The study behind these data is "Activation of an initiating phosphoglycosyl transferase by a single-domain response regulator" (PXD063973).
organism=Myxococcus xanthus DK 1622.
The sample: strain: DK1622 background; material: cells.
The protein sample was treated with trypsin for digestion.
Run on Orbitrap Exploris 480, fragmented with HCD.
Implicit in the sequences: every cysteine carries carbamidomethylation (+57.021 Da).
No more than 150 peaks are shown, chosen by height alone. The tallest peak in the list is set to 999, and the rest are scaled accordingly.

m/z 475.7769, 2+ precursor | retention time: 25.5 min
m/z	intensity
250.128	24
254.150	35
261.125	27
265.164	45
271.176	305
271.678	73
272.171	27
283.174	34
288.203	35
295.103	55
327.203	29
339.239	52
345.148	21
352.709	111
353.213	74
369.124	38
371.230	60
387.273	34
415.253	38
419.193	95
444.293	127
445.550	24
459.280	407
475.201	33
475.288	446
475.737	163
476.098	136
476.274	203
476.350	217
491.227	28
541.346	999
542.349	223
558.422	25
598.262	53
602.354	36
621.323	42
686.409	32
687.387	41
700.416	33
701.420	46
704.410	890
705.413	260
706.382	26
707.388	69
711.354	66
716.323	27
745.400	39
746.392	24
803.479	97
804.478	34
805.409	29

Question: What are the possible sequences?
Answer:
* FVYPGVLR 99%

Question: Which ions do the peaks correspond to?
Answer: 541.35 = y5, 704.41 = y6, 271.18 = y5++, 705.41 = y6 isotope, 542.35 = y5 isotope, 444.29 = y4, 352.71 = y6++, 803.48 = y7, 353.21 = y6++ isotope, 271.68 = y5++ isotope, 687.39 = y6-NH3, 254.15 = internal PGV, 288.20 = y2, 387.27 = y3, 804.48 = y7 isotope, 261.13 = internal YP

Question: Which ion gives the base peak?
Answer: It is y5 at m/z 541.346: the last 5 residues (PGVLR), charge 1+.

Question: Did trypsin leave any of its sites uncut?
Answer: No missed sites.

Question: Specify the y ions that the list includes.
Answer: y2, y3, y4, y5, y6 and y7.